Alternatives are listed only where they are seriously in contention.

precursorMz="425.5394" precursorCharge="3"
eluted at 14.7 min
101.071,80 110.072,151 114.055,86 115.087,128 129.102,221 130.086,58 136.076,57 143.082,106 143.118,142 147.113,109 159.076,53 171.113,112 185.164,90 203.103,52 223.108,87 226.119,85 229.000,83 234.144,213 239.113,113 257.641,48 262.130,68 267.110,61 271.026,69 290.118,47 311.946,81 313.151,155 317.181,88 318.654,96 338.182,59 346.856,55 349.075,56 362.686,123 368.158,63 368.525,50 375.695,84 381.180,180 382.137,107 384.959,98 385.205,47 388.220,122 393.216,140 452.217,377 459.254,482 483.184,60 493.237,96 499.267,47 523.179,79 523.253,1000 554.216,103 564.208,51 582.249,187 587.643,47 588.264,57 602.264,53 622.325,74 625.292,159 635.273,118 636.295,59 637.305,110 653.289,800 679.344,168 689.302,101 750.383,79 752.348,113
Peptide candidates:
1) VTHEDAVAAM(ox)SK - 99%
Molecular formula: C52H87N15O20S | Calculated monoisotopic mass: 1273.5973 Da | Mass error: -0.7 ppm | Share of listed intensity explained: 65% | Cleavages seen: 8 of 11 | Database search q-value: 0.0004 | Source protein: Heterogeneous nuclear ribonucleoprotein H3 (HNRNPH3, P31942) | Residues: 242-253 | Measured neutral mass: 1273.596 Da | Order taken from the database: V1-H3, E4-D5
Annotated peaks:
ion	m/z
imm(H)	110.072
int AA-CO	115.087
y1-H2O	129.102
y1-NH3	130.086
int AA	143.082
int AV-CO	143.118
y1	147.113
int AV	171.113
y2	234.144
int TH	239.113
y5²⁺	262.130
int HE	267.110
int AAM(ox)	290.118
y3-CH4SO	317.181
b3	338.182
int THE	368.158
y3	381.180
int HED	382.137
y4-CH4SO	388.220
y4	452.217
y5-CH4SO	459.254
int THED	483.184
y5	523.253
b5	582.249
y6	622.325
a6	625.292
b6-H2O	635.273
b6	653.289

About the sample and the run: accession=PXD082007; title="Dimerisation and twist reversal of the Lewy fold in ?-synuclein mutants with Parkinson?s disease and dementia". Taxon: Homo sapiens. Conditions of this sample: material: brain; extract: sarkosyl-insoluble fraction; method: label-free LC-MS/MS, Q Exactive Plus. Enzyme used for proteolysis: trypsin. Ion dissociation was performed by HCD.